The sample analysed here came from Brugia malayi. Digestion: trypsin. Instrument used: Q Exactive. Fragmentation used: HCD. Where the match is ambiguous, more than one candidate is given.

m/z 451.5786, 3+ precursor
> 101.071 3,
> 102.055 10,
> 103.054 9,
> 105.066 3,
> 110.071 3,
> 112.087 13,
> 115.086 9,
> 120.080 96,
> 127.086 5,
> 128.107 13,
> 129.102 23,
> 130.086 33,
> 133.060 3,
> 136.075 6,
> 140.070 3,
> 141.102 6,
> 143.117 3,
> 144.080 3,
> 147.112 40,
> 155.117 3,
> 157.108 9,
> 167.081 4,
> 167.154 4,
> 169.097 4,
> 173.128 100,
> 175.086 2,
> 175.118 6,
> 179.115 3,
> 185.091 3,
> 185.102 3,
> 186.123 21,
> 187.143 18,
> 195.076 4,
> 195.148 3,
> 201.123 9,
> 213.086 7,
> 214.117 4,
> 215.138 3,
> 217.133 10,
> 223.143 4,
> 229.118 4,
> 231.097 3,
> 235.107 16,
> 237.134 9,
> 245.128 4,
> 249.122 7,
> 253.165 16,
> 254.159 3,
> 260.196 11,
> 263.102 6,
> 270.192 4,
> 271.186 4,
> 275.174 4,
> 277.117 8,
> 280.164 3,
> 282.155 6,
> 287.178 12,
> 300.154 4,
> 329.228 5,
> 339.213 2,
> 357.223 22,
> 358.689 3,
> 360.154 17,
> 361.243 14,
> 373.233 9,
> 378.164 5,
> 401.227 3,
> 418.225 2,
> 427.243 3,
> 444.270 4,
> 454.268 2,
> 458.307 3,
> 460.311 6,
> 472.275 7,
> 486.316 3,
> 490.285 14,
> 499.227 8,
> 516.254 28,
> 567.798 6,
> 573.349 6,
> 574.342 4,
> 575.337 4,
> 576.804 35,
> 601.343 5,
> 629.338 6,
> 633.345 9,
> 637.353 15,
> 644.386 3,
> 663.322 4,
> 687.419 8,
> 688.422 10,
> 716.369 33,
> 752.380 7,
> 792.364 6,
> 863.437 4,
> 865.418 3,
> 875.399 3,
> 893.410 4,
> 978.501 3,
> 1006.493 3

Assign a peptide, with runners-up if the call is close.
SIRPFDFETIK
Probability: 99%

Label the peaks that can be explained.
[(147.112, "y1+"), (260.196, "y2+"), (361.243, "y3+"), (490.285, "y4+"), (637.353, "y5+"), (752.380, "y6+"), (576.804, "y9++"), (633.345, "y10++"), (201.123, "b2+"), (357.223, "b3+"), (179.115, "b3++"), (601.343, "b5+"), (716.369, "b6+"), (358.689, "b6++"), (863.437, "b7+"), (129.102, "y1-H2O+"), (130.086, "y1-NH3+"), (472.275, "y4-H2O+"), (237.134, "y4-NH3++"), (567.798, "y9-H2O++"), (339.213, "b3-H2O+"), (173.128, "a2+"), (329.228, "a3+"), (573.349, "a5+"), (187.143, "int(TI-CO)"), (213.086, "int(ET-H2O)"), (215.138, "int(TI)"), (217.133, "int(PF-CO)"), (231.097, "int(ET)"), (235.107, "int(FD-CO)"), (245.128, "int(PF)"), (249.122, "int(FE-CO)"), (254.159, "int(RP)"), (263.102, "int(FD)"), (270.192, "int(IR)"), (277.117, "int(FE)"), (360.154, "int(PFD)"), (378.164, "int(FET)"), (401.227, "int(RPF)"), (516.254, "int(RPFD)"), (102.055, "Imm-E"), (112.087, "Imm-R-NH3"), (120.080, "Imm-F")]

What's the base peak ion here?
Peak at m/z 173.128, assigned a2+: the first 2 residues (SI), charge 1+, minus CO.

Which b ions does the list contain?
b2, b3, b5, b6 and b7.

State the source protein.
Pyruvate dehydrogenase E1 component subunit beta (A0A8L7TKC5), residues 267 to 277.